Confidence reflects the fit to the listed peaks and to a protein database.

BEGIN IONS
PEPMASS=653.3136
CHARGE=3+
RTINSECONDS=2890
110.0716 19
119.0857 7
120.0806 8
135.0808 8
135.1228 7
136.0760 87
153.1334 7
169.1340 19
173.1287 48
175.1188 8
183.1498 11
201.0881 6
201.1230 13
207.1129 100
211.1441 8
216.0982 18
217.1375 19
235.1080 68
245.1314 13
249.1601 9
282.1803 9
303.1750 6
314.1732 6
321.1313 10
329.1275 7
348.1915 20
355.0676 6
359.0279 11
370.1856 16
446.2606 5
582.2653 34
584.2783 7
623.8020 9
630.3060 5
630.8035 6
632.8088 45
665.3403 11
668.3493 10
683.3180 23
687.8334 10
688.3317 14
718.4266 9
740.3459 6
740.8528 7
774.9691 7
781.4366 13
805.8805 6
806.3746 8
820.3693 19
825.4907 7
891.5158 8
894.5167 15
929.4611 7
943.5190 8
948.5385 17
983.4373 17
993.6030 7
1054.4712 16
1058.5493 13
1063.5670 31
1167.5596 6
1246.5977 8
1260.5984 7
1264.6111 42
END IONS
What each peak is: 153.13 y1 +K(+6) | 370.19 y3 +C(cam)G | 582.27 y5 +PD | 683.32 y6 +T | 820.37 y7 +H | 983.44 y8 +Y | 1054.47 y9 +A | 1167.56 y10 +L | 584.28 y10++ | 1264.61 y11 +P | 632.81 y11++ | 740.35 y13++ +SQ | 805.88 y14++ +M | 235.11 b2 +AY | 348.19 b3 +L | 135.12 y1-H2O | 1246.60 y11-H2O | 623.80 y11-H2O++ | 687.83 y12-H2O++ | 688.33 y12-NH3++ | 207.11 a2 | 183.15 int(PL-CO) | 211.14 int(PL) | 216.10 int(SQ) | 217.14 int(LM-CO) | 245.13 int(LM) | 282.18 int(PLA) | 110.07 imm H | 136.08 imm Y | 740.85 y13++ M+1
Matches:
1) AYLMSQPLAYHTPDC(cam)GK(+6) [99%]
Elemental formula: C80[13C]6H130N22O26S2
Monoisotopic mass: 1956.9169 Da
Cleavages seen: 12 of 16
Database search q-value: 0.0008
Organism: Mus musculus
Precursor neutral mass: 1956.919 Da
Order not shown by the fragments: A1-Y2, S5-Q6, P13-D14, C15-G16

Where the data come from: Origin (species): Mus musculus. Liver extracts in 8 M urea with inhibitors, mixed with heavy SILAC reference, reduced, alkylated, LysC/trypsin digested, HLB desalted; anti-malonyl-lysine immunoaffinity enrichment; nanoLC C18 90-min gradient on Orbitrap Exploris 480. Recorded for this sample: material: liver; genotype: Acsf3 knockdown (sh-Acsf3); time: 21 hour; extract: anti-malonyl-lysine antibody enrichment; spike-in: heavy SILAC liver reference mix. enzyme=trypsin. Acquired on Orbitrap Exploris 480 with HCD.